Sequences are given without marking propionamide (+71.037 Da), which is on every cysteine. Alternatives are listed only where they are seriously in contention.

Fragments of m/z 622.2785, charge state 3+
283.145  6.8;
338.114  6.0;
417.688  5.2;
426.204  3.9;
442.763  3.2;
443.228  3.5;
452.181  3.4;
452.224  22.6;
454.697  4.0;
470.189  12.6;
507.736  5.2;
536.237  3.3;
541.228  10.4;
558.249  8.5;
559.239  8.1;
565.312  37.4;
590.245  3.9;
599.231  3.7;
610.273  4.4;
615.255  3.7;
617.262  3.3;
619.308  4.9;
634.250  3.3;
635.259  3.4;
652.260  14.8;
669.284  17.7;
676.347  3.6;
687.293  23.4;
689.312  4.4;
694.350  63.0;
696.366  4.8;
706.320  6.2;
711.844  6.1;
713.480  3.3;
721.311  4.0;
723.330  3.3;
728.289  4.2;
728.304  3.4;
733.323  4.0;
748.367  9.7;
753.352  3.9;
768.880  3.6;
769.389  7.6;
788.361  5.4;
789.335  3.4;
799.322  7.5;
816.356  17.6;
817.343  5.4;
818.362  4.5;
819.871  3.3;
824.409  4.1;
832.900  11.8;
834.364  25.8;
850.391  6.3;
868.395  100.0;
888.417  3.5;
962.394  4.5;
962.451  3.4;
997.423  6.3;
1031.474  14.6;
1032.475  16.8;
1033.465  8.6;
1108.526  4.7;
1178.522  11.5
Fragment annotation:
452.224	y_3
565.312	y_4
694.350	y_5
868.395	y_6
1031.474	y_7
1178.522	y_8
689.312	y_10 2+
559.239	b_5
687.293	b_6
834.364	b_7
417.688	b_7 2+
997.423	b_8
676.347	y_5-H2O
850.391	y_6-H2O
470.189	b_4-H2O
541.228	b_5-H2O
669.284	b_6-H2O
816.356	b_7-H2O
817.343	b_7-NH3
338.114	int(YC)
1032.475	y_7 M+1
Putative peptide: EDKDAQFYCELNYR 99%
Formula: C81H117N21O28S
Monoisotopic mass: 1863.8098 Da
Intensity explained: 66%
Protein: Cell surface glycoprotein MUC18 (MCAM, P43121)
Position in protein: 215-228
Protein's organism: Homo sapiens
Order taken from the database: E1-D4, N12-R14

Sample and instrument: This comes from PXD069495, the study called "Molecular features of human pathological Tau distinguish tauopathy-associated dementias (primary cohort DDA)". The sample was obtained from Homo sapiens. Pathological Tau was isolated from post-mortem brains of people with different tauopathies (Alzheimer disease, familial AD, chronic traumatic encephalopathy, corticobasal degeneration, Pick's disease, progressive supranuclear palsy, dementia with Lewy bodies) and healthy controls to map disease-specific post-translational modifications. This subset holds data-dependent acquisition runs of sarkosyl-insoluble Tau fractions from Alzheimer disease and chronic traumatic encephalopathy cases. Recorded for this sample: material: cerebral cortex; clinical group: Alzheimer disease; extract: sarkosyl-insoluble fraction. Protein cleavage by trypsin. For these measurements the instrument was timsTOF Pro.